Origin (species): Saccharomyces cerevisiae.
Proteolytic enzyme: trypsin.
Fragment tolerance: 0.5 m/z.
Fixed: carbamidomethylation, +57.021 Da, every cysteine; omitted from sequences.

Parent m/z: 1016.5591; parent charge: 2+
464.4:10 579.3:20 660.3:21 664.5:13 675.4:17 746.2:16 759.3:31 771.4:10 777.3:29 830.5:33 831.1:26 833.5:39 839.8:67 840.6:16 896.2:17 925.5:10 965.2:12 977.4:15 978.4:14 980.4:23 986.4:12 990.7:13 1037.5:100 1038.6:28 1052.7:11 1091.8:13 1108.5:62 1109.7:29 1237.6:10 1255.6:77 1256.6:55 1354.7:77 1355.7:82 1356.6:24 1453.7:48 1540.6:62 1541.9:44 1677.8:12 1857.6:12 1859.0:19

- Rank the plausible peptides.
  1) IGAIHSVVFAGFSAGSLKDR (confidence 99%)

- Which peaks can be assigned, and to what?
  464.4: a(5), 579.3: b(6), 660.3: b(7)-H2O, 675.4: y(6), 746.2: y(7), 759.3: b(8)-H2O, 771.4: y(15)^2, 777.3: b(8), 830.5: y(16)-H2O^2, 833.5: y(8), 839.8: y(16)^2, 896.2: y(17)^2 or a(9), 977.4: b(10)-H2O, 980.4: y(9), 1037.5: y(10), 1038.6: y(10) iso1, 1052.7: b(11), 1108.5: y(11), 1109.7: y(11) iso1, 1237.6: y(12)-H2O, 1255.6: y(12), 1256.6: y(12) iso1, 1354.7: y(13), 1355.7: y(13) iso1, 1453.7: y(14), 1540.6: y(15), 1677.8: y(16)